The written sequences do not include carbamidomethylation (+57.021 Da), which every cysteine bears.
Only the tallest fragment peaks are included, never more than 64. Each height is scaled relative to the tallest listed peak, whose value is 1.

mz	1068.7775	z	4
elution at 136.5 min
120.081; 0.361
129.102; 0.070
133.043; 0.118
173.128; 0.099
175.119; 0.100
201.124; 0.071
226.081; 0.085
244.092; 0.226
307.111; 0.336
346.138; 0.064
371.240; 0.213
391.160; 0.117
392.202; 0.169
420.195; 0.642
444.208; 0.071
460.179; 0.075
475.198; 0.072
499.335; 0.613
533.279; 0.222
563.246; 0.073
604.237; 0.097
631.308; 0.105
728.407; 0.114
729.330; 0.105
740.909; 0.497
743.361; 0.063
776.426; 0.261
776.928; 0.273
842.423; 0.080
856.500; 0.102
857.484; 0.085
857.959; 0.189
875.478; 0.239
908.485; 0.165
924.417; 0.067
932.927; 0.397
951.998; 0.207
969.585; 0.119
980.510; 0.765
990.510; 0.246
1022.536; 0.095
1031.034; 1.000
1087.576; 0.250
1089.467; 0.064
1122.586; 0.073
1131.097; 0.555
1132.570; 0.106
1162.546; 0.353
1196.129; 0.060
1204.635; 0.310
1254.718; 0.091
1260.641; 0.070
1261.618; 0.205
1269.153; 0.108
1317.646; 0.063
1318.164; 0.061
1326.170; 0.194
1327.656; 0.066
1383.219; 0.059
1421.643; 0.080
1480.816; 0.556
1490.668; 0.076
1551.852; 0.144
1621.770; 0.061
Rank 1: (fo)-MFIIDKVDGDVCSLNEFSITGSTYAPEGEVLKNDKPVR 0.85
Modifications: formylation on the N-terminus | Molecular formula: C187H295N47O63S2 | Calculated mass: 4271.0766 Da | Intensity explained: 87% | Backbone bonds with an ion: 25 of 37 | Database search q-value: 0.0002 | Protein: Sarcoplasmic/endoplasmic reticulum calcium ATPase 1 (Atp2a1, Q8R429) | Residues: 366-403 | Neutral mass: 4271.081 Da | Order not fixed by the main ion series: M1-F2, D5-D10, S13-L14, P26-E27, G28-V30, N33-D34, P36-V37
Marked peaks: 120.08 -> F immonium, 133.04 -> C(cam) immonium, 173.13 -> internal SL-CO, 175.12 -> y1, 201.12 -> internal SL, 226.08 -> internal NE-H2O, 244.09 -> internal NE, 307.11 -> b2, 371.24 -> y3, 391.16 -> internal NEF, 392.20 -> a3, 420.20 -> b3, 444.21 -> internal SLNE, 475.20 -> internal CSLN, 499.34 -> y4, 533.28 -> b4, 631.31 -> b11++, 728.41 -> y6, 740.91 -> y13++, 776.43 -> y14++, 776.93 -> y14++ iso1, 856.50 -> y7, 857.96 -> y15++, 908.49 -> y16++, 924.42 -> b16-NH3++, 932.93 -> b16++, 952.00 -> y17++, 969.59 -> y8, 980.51 -> y18++, 1031.03 -> y19++, 1087.58 -> y20++, 1122.59 -> y21-NH3++, 1131.10 -> y21++, 1162.55 -> b10, 1204.64 -> y22++, 1254.72 -> y11, 1260.64 -> y23-NH3++, 1261.62 -> b11, 1269.15 -> y23++, 1317.65 -> y24-NH3++, 1326.17 -> y24++, 1421.64 -> b12, 1480.82 -> y13, 1490.67 -> b13-H2O, 1551.85 -> y14, 1621.77 -> b14

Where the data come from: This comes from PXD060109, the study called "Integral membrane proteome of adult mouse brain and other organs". The sample was obtained from Mus musculus. The sample: genotype: wild type; material: skeletal muscle; extract: integral membrane fraction (carbonate-extracted); time: adult. Proteolysis: trypsin.